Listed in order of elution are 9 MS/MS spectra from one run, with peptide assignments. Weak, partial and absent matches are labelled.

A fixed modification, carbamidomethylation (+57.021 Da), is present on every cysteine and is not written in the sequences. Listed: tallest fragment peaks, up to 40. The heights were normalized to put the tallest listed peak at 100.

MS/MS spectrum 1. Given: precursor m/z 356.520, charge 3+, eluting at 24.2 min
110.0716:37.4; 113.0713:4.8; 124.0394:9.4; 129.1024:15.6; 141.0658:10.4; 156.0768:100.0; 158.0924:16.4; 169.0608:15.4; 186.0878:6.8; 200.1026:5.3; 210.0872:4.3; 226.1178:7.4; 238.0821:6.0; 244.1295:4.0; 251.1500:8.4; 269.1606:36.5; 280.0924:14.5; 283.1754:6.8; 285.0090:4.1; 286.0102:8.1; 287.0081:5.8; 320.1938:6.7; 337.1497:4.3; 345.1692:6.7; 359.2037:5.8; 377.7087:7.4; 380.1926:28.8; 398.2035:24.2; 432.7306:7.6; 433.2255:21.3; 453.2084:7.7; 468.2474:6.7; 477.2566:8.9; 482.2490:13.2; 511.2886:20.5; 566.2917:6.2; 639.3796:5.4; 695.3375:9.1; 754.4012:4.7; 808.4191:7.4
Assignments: 156.0768 y1, 269.1606 y2, 398.2035 y3, 511.2886 y4, 639.3796 y5, 320.1938 y5^2+, 377.7087 y6^2+, 477.2566 y8^2+, 186.0878 b2, 251.1500 y2-18, 380.1926 y3-18, 432.7306 y7-18^2+, 433.2255 y7-17^2+, 468.2474 y8-18^2+, 169.0608 b2-17, 158.0924 a2, 200.1026 int AQ, 244.1295 int DK, 110.0716 imm(H)
Sequence: NAQDKIELH
Probability correct: 0.50
Other candidates: NAQDKLELH (prob. 0.50)
The sequence fits with Ile and with Leu.

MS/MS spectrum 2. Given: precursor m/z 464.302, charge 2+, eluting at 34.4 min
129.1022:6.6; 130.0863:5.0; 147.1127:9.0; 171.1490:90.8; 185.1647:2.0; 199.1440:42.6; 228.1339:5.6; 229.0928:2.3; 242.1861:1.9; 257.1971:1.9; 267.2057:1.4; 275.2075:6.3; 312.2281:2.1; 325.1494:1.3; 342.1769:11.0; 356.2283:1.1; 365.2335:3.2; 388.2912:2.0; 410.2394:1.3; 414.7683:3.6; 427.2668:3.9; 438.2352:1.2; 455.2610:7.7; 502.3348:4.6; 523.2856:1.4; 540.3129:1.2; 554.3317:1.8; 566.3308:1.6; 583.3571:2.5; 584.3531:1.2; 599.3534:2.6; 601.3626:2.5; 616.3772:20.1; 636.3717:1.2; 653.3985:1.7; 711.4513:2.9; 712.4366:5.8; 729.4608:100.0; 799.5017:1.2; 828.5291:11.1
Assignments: 147.1127 y1, 275.2075 y2, 388.2912 y3, 502.3348 y4, 616.3772 y5, 729.4608 y6, 365.2335 y6^2+, 828.5291 y7, 414.7683 y7^2+, 199.1440 b2, 312.2281 b3, 540.3129 b5, 653.3985 b6, 129.1022 y1-18, 130.0863 y1-17, 257.1971 y2-18, 599.3534 y5-17, 712.4366 y6-17, 523.2856 b5-17, 636.3717 b6-17, 171.1490 a2, 228.1339 int LN, 229.0928 int NN, 242.1861 int LK, 342.1769 int LNN, 356.2283 int NLK, 455.2610 int LNNL
Sequence: VVLNNLKK
Probability correct: 0.99

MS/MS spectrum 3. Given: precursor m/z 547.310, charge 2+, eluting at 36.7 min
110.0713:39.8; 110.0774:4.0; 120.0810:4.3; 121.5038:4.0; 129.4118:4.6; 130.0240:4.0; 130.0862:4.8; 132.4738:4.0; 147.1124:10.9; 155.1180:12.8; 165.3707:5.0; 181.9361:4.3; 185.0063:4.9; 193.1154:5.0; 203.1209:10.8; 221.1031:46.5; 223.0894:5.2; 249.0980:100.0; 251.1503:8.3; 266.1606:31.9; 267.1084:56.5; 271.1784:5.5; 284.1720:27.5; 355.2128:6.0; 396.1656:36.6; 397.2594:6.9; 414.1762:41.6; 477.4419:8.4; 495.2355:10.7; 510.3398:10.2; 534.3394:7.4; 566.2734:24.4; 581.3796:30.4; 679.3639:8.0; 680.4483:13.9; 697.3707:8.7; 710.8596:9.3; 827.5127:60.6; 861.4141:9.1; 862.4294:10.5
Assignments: 147.1124 y1, 284.1720 y2, 397.2594 y3, 510.3398 y4, 581.3796 y5, 680.4483 y6, 827.5127 y7, 267.1084 b2, 414.1762 b3, 697.3707 b6, 130.0862 y1-17, 266.1606 y2-18, 249.0980 b2-18, 396.1656 b3-18, 495.2355 b4-18, 566.2734 b5-18, 679.3639 b6-18, 251.1503 int LH, 110.0713 imm(H), 120.0810 imm(F)
Sequence: EHFVAILHK
Probability correct: 0.99

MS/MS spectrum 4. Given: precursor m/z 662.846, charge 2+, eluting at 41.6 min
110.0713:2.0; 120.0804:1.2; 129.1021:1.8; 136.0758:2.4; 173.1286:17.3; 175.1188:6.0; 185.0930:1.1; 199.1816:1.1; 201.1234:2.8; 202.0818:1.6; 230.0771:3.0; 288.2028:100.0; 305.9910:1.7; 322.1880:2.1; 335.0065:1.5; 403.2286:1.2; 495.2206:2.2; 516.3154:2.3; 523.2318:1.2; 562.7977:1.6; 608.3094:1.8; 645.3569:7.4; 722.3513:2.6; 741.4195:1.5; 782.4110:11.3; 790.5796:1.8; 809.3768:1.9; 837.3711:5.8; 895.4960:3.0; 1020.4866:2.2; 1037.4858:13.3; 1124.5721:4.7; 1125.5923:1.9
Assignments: 175.1188 y1, 288.2028 y2, 403.2286 y3, 516.3154 y4, 645.3569 y5, 782.4110 y6, 895.4960 y7, 1124.5721 y9, 562.7977 y9^2+, 201.1234 b2, 809.3768 b7, 1037.4858 b9, 173.1286 a2, 202.0818 int NN[+0.9840]-28, 230.0771 int NN[+0.9840], 495.2206 int N[+0.9840]LHE, 110.0713 imm(H)
Sequence: SLNN[+0.9840]LHELDLR
Probability correct: 0.60
Other candidates: SLN[+0.9840]NLHELDLR (prob. 0.40)
Positional isomers that this scan does not fully resolve.

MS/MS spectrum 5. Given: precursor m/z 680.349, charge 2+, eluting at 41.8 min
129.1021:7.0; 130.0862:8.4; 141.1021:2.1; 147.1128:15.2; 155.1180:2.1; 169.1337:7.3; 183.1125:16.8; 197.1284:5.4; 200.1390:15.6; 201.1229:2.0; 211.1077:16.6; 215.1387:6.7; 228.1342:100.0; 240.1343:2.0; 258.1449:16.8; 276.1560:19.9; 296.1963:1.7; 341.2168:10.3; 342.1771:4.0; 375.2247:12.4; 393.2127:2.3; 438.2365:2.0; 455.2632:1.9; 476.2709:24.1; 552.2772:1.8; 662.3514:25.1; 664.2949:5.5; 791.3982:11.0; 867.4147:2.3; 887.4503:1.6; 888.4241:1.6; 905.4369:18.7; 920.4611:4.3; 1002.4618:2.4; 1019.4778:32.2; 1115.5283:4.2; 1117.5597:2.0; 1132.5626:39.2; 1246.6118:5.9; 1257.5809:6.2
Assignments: 147.1128 y1, 276.1560 y2, 375.2247 y3, 476.2709 y4, 662.3514 y5, 791.3982 y6, 905.4369 y7, 1019.4778 y8, 1132.5626 y9, 1246.6118 y10, 228.1342 b2, 341.2168 b3, 455.2632 b4, 129.1021 y1-18, 130.0862 y1-17, 258.1449 y2-18, 1002.4618 y8-17, 1115.5283 y9-17, 211.1077 b2-17, 438.2365 b4-17, 552.2772 b5-17, 200.1390 a2, 183.1125 int TV-18, 201.1229 int TV, 342.1771 int NLN
Sequence: INLNNEWTVEK
Probability correct: 0.99

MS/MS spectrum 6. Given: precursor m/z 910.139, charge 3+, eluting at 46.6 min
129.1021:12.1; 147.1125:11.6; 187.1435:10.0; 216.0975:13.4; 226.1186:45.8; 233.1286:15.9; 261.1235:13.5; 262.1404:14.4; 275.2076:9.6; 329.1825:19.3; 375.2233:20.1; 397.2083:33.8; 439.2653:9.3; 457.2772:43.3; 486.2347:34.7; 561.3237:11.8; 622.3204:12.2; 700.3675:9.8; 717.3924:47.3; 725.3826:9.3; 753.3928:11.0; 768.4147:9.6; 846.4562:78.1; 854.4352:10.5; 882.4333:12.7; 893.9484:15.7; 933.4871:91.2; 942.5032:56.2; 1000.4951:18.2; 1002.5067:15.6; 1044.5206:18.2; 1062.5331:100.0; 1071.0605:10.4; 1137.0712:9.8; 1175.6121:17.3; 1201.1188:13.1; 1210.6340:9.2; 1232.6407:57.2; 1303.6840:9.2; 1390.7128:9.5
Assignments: 147.1125 y1, 262.1404 y2, 375.2233 y3, 561.3237 y5, 846.4562 y8, 933.4871 y9, 1062.5331 y10, 1175.6121 y11, 1232.6407 y12, 1303.6840 y13, 1390.7128 y14, 893.9484 y18^2+, 457.2772 b4, 717.3924 b6, 942.5032 b8, 129.1021 y1-18, 1044.5206 y10-18, 439.2653 b4-18, 700.3675 b6-17, 216.0975 int QS, 226.1186 int PQ, 233.1286 int PY-28, 261.1235 int PY, 329.1825 int QSL, 397.2083 int PGLE, 486.2347 int PYPQ, 622.3204 int PQPGLE
Sequence: KQSLPYPQPGLESAGIESPTSSVLDK
Probability correct: 0.99

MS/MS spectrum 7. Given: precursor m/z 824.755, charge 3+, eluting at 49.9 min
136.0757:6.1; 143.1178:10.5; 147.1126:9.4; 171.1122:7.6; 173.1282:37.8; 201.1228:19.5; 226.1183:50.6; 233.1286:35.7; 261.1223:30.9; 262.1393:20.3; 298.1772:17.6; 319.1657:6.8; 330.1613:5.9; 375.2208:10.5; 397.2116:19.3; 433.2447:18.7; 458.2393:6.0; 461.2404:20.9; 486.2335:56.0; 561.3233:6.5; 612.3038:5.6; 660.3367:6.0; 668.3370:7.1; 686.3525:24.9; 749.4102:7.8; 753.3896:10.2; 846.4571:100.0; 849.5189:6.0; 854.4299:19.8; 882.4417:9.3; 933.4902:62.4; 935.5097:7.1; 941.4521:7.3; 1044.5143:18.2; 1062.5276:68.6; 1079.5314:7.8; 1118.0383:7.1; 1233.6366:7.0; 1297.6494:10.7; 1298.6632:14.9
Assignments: 147.1126 y1, 262.1393 y2, 375.2208 y3, 561.3233 y5, 749.4102 y7, 846.4571 y8, 933.4902 y9, 1062.5276 y10, 201.1228 b2, 298.1772 b3, 461.2404 b4, 686.3525 b6, 1297.6494 b13, 458.2393 y9-18^2+, 1044.5143 y10-18, 1079.5314 y21-17^2+, 668.3370 b6-18, 935.5097 b9-18, 173.1282 a2, 433.2447 a4, 143.1178 int GL-28, 171.1122 int GL, 226.1183 int PQ, 233.1286 int PY-28, 261.1223 int PY, 397.2116 int PGLE, 486.2335 int PYPQ, 136.0757 imm(Y), 1298.6632 b13 13C
Sequence: SLPYPQPGLESAGIESPTSSVLDK
Probability correct: 0.99

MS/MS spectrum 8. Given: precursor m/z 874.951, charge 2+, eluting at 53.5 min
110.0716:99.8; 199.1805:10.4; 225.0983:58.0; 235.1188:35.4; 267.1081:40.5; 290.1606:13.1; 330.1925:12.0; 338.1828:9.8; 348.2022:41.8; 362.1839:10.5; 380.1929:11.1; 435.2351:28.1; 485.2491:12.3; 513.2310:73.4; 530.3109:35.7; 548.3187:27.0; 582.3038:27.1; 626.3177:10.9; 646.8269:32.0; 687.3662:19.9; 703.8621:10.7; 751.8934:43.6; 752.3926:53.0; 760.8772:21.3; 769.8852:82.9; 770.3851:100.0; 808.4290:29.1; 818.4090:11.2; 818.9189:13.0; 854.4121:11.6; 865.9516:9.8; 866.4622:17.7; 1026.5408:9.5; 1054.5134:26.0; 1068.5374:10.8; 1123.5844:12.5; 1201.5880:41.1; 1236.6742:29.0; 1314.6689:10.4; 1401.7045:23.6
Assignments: 513.2310 y4, 626.3177 y5, 854.4121 y7, 1054.5134 y9, 1201.5880 y10, 1314.6689 y11, 1401.7045 y12, 769.8852 y13^2+, 818.4090 y14^2+, 348.2022 b3, 435.2351 b4, 548.3187 b5, 1123.5844 b10, 1236.6742 b11, 687.3662 b12^2+, 751.8934 b13^2+, 808.4290 b14^2+, 760.8772 y13-18^2+, 330.1925 b3-18, 530.3109 b5-18, 865.9516 parent-18^2+, 225.0983 int HS, 235.1188 int PH, 267.1081 int HE, 338.1828 int HSI, 362.1839 int LHE-18, 380.1929 int LHE, 485.2491 int HSIF, 582.3038 int PHSIF, 110.0716 imm(H), 752.3926 b13^2+ 13C, 770.3851 y13^2+ 13C
Sequence: IPHSIFSLNNLHELD
Probability correct: 0.99

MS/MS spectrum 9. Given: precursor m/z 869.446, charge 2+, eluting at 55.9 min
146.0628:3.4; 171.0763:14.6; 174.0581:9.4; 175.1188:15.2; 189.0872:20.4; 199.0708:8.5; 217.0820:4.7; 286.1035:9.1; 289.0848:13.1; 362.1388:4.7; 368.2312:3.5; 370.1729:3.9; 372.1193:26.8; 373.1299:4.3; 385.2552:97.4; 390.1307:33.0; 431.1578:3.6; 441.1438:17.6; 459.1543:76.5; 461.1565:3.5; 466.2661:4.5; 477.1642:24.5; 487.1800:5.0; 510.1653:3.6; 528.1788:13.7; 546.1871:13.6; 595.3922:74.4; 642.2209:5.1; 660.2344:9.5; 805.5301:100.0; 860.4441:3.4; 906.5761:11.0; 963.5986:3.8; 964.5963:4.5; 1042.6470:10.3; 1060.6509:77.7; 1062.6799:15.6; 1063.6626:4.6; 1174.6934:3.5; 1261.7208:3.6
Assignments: 175.1188 y1, 385.2552 y3, 595.3922 y5, 805.5301 y7, 906.5761 y8, 963.5986 y9, 1060.6509 y10, 1174.6934 y11, 1261.7208 y12, 368.2312 y3-17, 1042.6470 y10-18, 660.2344 b6-18, 860.4441 parent-18^2+, 171.0763 int TS-18, 189.0872 int TS, 370.1729 int NPGT, 466.2661 int PGTPL, 964.5963 y9 13C
Sequence: [+43.0058]-MNTSSNPGTPLPLPLR
Probability correct: 0.90

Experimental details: Taxon: Homo sapiens. The data were collected using HCD fragmentation.